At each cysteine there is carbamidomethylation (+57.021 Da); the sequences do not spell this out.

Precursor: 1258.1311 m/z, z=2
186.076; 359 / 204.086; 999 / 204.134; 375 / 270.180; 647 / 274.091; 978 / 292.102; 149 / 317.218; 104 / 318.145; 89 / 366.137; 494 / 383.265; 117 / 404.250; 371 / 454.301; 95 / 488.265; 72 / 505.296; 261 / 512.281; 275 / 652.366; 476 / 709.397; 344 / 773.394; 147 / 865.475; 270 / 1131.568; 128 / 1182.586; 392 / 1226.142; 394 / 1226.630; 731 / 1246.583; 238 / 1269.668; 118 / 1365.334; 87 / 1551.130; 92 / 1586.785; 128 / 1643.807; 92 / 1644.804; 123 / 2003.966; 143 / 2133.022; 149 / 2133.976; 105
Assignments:
204.134: y2
317.218: y3
404.250: y4
505.296: y5
652.366: y6
865.475: y9
1269.668: y13
488.265: b4
773.394: b7
1131.568: b10
1246.583: b11
709.397: b7-CH4SO
1182.586: b11-CH4SO
1586.785: b15-CH4SO
1643.807: b16-CH4SO
1226.142: precursor-CH4SO 2+
1644.804: b16-CH4SO isotope
First choice: RM[+15.9949]AILGDTAWDFGSLGGVFTSIGK
Assignment confidence: 0.30
Also possible: RM[+15.9949]AILGDTAWDFGSLGGVFTSLGK [0.30]; RM[+15.9949]AILGDTAWDFGSIGGVFTSIGK [0.30]
Precursor neutral mass: 2514.248 Da

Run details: Species listed for the study: Aedes aegypti and Dengue virus. DENV2 virions grown in C6/36 cells, sucrose-gradient purified, incubated 1 h at 30 °C with or without salivary gland extract, re-purified, heat inactivated, precipitated, trypsin digested; LC-MS/MS on Orbitrap; Mascot/Scaffold search. Proteolytic enzyme: trypsin.